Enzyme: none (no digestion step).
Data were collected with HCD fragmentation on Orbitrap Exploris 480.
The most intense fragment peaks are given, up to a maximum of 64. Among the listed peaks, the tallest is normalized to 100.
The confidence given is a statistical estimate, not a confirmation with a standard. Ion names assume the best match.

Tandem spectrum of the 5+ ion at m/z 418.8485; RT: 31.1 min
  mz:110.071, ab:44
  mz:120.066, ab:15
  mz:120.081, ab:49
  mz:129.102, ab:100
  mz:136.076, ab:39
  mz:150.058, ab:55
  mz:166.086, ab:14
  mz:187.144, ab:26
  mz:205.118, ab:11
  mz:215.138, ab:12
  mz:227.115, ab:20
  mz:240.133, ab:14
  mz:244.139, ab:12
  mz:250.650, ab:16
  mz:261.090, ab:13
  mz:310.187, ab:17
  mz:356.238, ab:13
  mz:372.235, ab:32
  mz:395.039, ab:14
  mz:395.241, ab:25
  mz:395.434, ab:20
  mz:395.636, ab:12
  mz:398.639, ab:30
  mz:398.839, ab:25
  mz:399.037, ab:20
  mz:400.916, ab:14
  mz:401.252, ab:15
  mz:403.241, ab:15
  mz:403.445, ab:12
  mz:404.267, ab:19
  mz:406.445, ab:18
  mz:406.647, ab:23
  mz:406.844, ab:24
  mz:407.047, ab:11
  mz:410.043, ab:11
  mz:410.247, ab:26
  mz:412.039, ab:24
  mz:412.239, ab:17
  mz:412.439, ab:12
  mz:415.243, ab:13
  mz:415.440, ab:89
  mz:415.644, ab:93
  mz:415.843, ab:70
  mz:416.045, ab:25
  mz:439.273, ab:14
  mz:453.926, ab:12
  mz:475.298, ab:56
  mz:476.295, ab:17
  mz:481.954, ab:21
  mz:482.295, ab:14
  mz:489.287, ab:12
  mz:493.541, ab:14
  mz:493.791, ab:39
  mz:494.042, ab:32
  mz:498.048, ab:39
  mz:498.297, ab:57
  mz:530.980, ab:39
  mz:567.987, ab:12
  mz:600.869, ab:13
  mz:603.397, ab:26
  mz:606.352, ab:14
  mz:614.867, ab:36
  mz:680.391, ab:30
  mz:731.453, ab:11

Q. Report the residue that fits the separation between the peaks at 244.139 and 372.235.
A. Observed difference: 128.096. Matching residue: lysine (K). Residue mass: 128.095.

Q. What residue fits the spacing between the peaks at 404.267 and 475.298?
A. Gap: 71.031 | Match: alanine (A) | Residue mass: 71.037

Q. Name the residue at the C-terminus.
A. The residue is threonine (T).

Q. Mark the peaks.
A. y(1) 120.066, y(3) 404.267, y(4) 475.298, y(5) 603.397, y(6) 731.453, y(11)+++ 439.273, y(12)+++ 481.954, y(13)+++ 530.980, b(2) 244.139, b(3) 372.235, b(4)++ 250.650, b(10)++ 614.867, b(10)+++ 410.247, b(11)++ 680.391, b(11)+++ 453.926, b(2)-NH3 227.115, b(10)-NH3++ 606.352, prec-H2O^5 415.243, prec-NH3^5 415.440, int. KAR 356.238, imm. F 120.081, prec-NH3^5 iso1 415.644, prec-NH3^5 iso2 415.843, prec-NH3^5 iso3 416.045

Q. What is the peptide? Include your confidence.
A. SRKQFQLRALMQKARKT [0.99]

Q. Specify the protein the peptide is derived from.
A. Tumor susceptibility gene 101 protein (TSG101, Q99816, Homo sapiens), residues 367 to 383.

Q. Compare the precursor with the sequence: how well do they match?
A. theoretical_mz=418.8484; error=+0.3 ppm.

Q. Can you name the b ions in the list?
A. b2, b3, b4, b10 and b11.